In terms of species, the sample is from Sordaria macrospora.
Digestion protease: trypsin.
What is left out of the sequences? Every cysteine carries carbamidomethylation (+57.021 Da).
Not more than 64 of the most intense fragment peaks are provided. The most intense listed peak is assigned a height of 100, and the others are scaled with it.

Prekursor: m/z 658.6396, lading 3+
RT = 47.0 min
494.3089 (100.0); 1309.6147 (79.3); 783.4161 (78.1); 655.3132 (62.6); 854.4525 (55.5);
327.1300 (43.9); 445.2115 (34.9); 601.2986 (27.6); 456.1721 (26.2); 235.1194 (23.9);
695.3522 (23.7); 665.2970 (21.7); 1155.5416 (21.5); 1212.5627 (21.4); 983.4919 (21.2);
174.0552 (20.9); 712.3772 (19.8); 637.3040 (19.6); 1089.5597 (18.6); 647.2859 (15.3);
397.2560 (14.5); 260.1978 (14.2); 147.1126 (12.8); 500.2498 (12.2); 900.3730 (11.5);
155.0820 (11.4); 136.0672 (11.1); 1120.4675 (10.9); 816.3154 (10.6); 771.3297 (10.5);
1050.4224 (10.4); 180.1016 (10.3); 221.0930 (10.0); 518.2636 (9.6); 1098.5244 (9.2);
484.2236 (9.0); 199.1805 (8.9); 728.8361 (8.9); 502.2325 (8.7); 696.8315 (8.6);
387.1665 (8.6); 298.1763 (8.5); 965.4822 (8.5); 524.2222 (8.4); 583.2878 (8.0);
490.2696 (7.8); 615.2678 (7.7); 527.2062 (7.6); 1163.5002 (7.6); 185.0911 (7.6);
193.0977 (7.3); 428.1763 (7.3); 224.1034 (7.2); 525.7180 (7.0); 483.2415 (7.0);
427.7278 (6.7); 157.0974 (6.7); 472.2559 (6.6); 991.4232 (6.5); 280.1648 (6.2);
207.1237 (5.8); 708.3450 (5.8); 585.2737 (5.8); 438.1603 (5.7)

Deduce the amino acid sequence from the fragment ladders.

The neutral mass calculated from the precursor m/z 658.6396 and charge 3+ is 1972.897 Da.

y series, read from the C-terminus, beginning at water plus a proton (19.018):
y1 147.1126: +128.0948 = K
y2 260.1978: +113.0852 = L/I
y3 397.2560: +137.0582 = H
y4 494.3089: +97.0529 = P
y? 712.3772: +218.0683 = tentatively A + M(+15.99), or M + S, order unknown
y? 783.4161: +71.0389 = A
y? 854.4525: +71.0364 = A
y? 983.4919: +129.0394 = E
y? 1098.5244: +115.0325 = D
y? 1155.5416: +57.0172 = G
y? 1212.5627: +57.0211 = G
y? 1309.6147: +97.0520 = P
Taking the last y ion from MH+ leaves 664.29 = a stretch of undetermined residues

b ladder (N-terminus first), start = proton (1.007):
b2 221.0930: +220.0857 = tentatively G + Y, order unknown
b? 518.2636: +297.1706 = a stretch of undetermined residues
b? 665.2970: +147.0334 = M(+15.99)
b? 991.4232: +326.1262 = a mass that would fit Y + Y
b? 1120.4675: +129.0443 = E

So far the sequence reads [220.0857 Da][297.1706 Da]M[+15.9949]PGGDEAA[218.0683 Da]PHLK, with masses in place of the unread parts. Mass does not tell L from I, so L stands for either.

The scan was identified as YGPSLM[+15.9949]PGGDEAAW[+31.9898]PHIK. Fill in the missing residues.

YG accounts for the 220.0857 gap (calc. 220.085).
PSL accounts for the 297.1706 gap (calc. 297.169).
W[+31.9898] accounts for the 218.0683 gap (calc. 218.069).
Calculated mass 1972.899 Da; observed 1972.897 Da.

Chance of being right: 90%
Ions assigned: y1 at 147.1126; internal GP at 155.0820; internal PS-CO at 157.0974; internal PS at 185.0911; a2 at 193.0977; internal PH-CO at 207.1237; b2 at 221.0930; internal PH at 235.1194; y2 at 260.1978; internal PSL-H2O at 280.1648; internal PSL at 298.1763; internal PGGD at 327.1300; b4-H2O at 387.1665; y3 at 397.2560; y7^2 at 427.7278; internal PSLM[+15.9949] at 445.2115; internal PGGDE at 456.1721; y8-H2O^2 at 483.2415; a5 at 490.2696; y4 at 494.3089; b5-H2O at 500.2498; b5 at 518.2636; internal AW[+31.9898]PH at 524.2222; internal PGGDEA at 527.2062; b6-CH4SO at 601.2986; a6 at 637.3040; b6-H2O at 647.2859; y12^2 at 655.3132; b6 at 665.2970; y5-NH3 at 695.3522; y13-CH4SO^2 at 696.8315; y5 at 712.3772; y13^2 at 728.8361; y6 at 783.4161; y7 at 854.4525; y8-H2O at 965.4822; y8 at 983.4919; b10 at 991.4232; y9 at 1098.5244; b11 at 1120.4675; y10 at 1155.5416; y11 at 1212.5627; y12 at 1309.6147